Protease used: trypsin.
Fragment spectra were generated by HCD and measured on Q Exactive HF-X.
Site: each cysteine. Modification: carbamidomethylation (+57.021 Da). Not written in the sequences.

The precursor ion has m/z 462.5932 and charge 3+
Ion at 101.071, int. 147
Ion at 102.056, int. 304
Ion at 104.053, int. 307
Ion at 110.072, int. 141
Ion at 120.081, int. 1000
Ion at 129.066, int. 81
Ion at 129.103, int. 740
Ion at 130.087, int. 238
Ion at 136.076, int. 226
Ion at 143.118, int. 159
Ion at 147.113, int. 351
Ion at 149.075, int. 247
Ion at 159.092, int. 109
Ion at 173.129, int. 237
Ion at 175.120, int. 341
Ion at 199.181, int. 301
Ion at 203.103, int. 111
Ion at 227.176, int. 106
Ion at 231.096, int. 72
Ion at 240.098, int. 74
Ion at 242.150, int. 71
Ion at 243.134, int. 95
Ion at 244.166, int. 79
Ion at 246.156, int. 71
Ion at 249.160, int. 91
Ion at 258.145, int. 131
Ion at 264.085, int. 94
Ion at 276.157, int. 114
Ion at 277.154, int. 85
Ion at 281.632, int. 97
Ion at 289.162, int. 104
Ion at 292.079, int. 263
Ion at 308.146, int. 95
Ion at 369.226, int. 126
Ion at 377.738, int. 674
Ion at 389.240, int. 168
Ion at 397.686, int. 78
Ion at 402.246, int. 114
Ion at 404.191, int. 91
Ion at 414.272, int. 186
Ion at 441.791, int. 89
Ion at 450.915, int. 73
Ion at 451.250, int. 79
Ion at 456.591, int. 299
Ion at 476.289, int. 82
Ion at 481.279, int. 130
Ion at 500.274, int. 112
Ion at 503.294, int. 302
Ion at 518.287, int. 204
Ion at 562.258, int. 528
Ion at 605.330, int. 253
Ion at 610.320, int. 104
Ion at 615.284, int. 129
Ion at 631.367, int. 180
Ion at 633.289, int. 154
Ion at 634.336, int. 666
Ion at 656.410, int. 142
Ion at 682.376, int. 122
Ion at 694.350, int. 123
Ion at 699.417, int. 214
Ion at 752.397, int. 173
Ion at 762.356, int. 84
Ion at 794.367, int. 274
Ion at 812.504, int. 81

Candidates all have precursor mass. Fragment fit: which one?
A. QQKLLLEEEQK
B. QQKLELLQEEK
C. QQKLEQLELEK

The answer is QQKLEQLELEK, option C. Tally of matched b and y ions: 1 for A, 3 for B and 5 for C.

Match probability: 0.99
Annotated peaks: y1-H2O+ = 129.103; y1+ = 147.113; immonium E = 102.056; prec-H2O+++ = 456.591; y1-NH3+ = 130.087; y4+ = 518.287; y5+ = 631.367; y3+ = 389.240; a1+ = 101.071; y2-H2O+ = 258.145; b4-NH3+ = 481.279; y2+ = 276.157; y4-H2O+ = 500.274; b5-NH3+ = 610.320; b2-NH3+ = 240.098
Probably mixed in: MCMTLGGR (2+), giving y1+ = 175.120; y3+ = 289.162; b2+ = 292.079; y4+ = 402.246; y5+ = 503.294; y6+ = 634.336; y7+ = 794.367